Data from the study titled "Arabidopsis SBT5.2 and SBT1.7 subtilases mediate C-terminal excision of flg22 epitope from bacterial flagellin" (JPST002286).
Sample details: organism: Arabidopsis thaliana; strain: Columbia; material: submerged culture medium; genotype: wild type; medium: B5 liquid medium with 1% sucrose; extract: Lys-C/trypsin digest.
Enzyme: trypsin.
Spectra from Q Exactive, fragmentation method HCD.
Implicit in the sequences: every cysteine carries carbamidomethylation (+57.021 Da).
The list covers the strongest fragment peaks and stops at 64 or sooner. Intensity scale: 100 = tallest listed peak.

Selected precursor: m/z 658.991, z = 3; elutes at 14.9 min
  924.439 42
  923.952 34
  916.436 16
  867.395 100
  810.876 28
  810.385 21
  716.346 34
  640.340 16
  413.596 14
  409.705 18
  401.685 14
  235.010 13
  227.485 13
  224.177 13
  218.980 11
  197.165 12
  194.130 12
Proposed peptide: KLNGMAQTTPDRQQACR
Conf.: 90%
Alternatives: n/a
PTMs: only the fixed ones
Molecular formula: C78H135N29O27S2
Backbone bonds with an ion: 5 of 16
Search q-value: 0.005
Peak annotations:
m/z 224.177: b2-H2O
m/z 409.705: y6²⁺
m/z 716.346: y12²⁺
m/z 810.385: y14²⁺
m/z 867.395: y15²⁺
m/z 923.952: y16²⁺